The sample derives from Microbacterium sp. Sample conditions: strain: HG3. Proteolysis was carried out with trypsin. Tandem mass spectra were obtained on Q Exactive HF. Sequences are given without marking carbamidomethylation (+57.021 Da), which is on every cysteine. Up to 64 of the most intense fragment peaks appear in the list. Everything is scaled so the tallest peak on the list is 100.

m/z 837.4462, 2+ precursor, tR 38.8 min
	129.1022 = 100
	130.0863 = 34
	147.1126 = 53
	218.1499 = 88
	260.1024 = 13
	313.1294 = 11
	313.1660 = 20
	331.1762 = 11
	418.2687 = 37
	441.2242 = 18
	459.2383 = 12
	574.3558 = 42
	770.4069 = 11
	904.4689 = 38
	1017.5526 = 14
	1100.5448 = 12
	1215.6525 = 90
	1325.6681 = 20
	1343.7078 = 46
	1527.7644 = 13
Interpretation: KW[+15.9949]GAPTITNDGVSIAK
Match confidence: 75%
Competing matches: none of these (25%)
Peak assignments:
	129.1022 = 100 (y1-H2O)
	130.0863 = 34 (y1-NH3)
	147.1126 = 53 (y1)
	218.1499 = 88 (y2)
	260.1024 = 13 (internal W[+15.9949]G)
	313.1294 = 11 (?)
	313.1660 = 20 (b2-H2O)
	331.1762 = 11 (b2)
	418.2687 = 37 (y4)
	441.2242 = 18 (b4-H2O)
	459.2383 = 12 (b4)
	574.3558 = 42 (y6)
	770.4069 = 11 (b7)
	904.4689 = 38 (y9)
	1017.5526 = 14 (y10)
	1100.5448 = 12 (b10)
	1215.6525 = 90 (y12)
	1325.6681 = 20 (b13-H2O)
	1343.7078 = 46 (y14)
	1527.7644 = 13 (b15)